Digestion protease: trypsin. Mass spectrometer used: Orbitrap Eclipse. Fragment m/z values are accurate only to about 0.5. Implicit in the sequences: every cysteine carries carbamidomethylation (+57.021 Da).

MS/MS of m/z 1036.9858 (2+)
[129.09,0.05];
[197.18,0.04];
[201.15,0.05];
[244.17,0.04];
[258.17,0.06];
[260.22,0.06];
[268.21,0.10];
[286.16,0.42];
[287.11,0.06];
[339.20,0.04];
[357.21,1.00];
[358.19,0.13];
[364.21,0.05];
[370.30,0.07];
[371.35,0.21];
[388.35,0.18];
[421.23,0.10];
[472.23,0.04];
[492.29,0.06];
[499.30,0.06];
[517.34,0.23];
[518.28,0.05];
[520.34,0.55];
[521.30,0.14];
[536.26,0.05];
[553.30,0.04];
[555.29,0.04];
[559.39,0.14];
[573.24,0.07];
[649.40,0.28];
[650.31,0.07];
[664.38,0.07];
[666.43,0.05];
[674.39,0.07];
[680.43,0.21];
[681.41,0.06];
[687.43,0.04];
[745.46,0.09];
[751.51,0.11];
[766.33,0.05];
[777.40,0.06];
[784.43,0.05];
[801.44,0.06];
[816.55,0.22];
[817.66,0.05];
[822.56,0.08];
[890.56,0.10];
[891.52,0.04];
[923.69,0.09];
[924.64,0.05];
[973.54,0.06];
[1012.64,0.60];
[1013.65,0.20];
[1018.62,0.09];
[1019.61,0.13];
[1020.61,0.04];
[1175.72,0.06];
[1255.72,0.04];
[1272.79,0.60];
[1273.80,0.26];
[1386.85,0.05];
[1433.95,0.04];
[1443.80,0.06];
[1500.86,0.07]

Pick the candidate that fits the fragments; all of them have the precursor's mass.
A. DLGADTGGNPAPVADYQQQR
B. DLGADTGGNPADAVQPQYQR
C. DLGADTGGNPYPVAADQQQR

C; DLGADTGGNPYPVAADQQQR. Matched b and y fragment ions: 12 for A, 11 for B and 16 for C.

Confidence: confident, 99%
Peak assignments: 559.39 y(4) | 674.39 y(5) | 745.46 y(6) | 816.55 y(7) | 1012.64 y(9) | 1175.72 y(10) | 1272.79 y(11) | 1386.85 y(12) | 1443.80 y(13) | 1500.86 y(14) | 286.16 b(3) | 357.21 b(4) | 472.23 b(5) | 573.24 b(6) | 687.43 b(8) | 801.44 b(9) | 1255.72 y(11)-NH3 | 268.21 b(3)-H2O | 339.20 b(4)-H2O | 555.29 b(6)-H2O | 784.43 b(9)-NH3 | 201.15 a(2) | 258.17 a(3) | 358.19 b(4) 13C | 817.66 y(7) 13C | 1013.65 y(9) 13C | 1273.80 y(11) 13C